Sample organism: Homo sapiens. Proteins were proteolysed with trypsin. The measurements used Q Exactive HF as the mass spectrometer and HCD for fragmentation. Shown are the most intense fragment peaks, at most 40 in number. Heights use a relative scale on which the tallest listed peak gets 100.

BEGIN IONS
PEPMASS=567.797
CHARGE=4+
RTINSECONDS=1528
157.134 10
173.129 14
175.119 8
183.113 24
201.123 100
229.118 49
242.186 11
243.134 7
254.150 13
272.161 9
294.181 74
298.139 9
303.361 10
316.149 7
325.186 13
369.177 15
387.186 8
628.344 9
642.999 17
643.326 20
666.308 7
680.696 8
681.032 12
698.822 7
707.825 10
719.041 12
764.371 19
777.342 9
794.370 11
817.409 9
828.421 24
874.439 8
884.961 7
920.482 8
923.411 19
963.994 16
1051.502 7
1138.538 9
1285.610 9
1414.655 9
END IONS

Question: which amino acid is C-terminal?
Lysine, symbol K.

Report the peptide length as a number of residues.
It has 19 residues.

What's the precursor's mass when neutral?
Subtract 1.00728 from the m/z and multiply the result by 4: 2267.159 Da.

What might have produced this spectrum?
IDLSAIKIEFSKEQQDEFK
Estimated confidence: firm

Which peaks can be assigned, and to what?
* 201.123 = a2
* 229.118 = b2
* 242.186 = int. IK
* 243.134 = int. IE
* 254.150 = int. LSA-H2O
* 272.161 = int. LSA
* 294.181 = y2
* 298.139 = int. DLS-H2O
* 316.149 = int. DLS
* 387.186 = int. DLSA
* 642.999 = y16³⁺
* 666.308 = y5
* 680.696 = y17³⁺
* 681.032 = y17³⁺ iso1
* 698.822 = y11-H2O²⁺
* 707.825 = y11²⁺
* 719.041 = y18³⁺
* 764.371 = y12²⁺
* 777.342 = y6-NH3
* 794.370 = y6
* 828.421 = y13²⁺
* 884.961 = y14²⁺
* 920.482 = y15²⁺
* 923.411 = y7
* 963.994 = y16²⁺
* 1051.502 = y8
* 1138.538 = y9
* 1285.610 = y10
* 1414.655 = y11

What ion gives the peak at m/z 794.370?
The signal at m/z 794.370 corresponds to y6, namely the last 6 residues (QQDEFK), charge 1+.

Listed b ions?
b2.